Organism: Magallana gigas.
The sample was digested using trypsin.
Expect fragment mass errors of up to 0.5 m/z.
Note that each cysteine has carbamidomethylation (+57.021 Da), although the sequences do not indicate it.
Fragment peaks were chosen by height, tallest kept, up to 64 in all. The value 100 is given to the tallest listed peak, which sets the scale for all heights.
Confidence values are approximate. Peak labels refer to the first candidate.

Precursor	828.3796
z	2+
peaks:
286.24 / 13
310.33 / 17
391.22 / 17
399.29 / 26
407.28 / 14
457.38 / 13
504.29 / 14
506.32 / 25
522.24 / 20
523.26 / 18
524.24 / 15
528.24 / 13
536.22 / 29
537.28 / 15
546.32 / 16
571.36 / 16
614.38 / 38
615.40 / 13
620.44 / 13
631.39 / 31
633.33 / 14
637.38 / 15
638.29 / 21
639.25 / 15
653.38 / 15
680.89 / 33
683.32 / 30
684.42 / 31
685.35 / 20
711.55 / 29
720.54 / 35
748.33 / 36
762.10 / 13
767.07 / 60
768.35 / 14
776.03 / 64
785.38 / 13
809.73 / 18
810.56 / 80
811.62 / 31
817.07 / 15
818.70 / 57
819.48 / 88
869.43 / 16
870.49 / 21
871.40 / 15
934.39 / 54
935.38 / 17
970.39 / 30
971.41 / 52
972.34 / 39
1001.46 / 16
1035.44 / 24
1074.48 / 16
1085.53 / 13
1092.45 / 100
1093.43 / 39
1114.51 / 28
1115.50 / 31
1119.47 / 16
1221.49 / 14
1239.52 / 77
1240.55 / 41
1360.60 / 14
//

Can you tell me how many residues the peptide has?
Peptide length = 14 residues.

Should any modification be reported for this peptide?
No, nothing to report.

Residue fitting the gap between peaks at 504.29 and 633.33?
A difference of 129.04 is observed; it matches glutamate (E), residue mass 129.04.

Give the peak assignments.
y3 +ERS (391.22) | y4 +L (504.29) | y5 +E (633.33) | y6 +D (748.33) | y7 +W (934.39) | y8 +T (1035.44) | y9 +G (1092.45) | y10 +F (1239.52) | y10^2 (620.44) | y12^2 +SI (720.54) | y9-H2O (1074.48) | y10-H2O (1221.49) | b3-H2O (286.24) | b4-H2O (399.29) | b5-H2O (546.32) | a5 (536.22) | b13^2 or y13-H2O^2 (776.03) | prec-H2O^2 (819.48) | y7 M+1 (935.38) | y9 M+1 (1093.43) | y10 M+1 (1240.55)

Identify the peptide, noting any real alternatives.
SESIFGTWDELERS (99%)

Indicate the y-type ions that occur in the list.
y3, y4, y5, y6, y7, y8, y9, y10 and y12.

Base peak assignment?
You are looking at y9 at m/z 1092.45, which corresponds to the last 9 residues (GTWDELERS), charge 1+.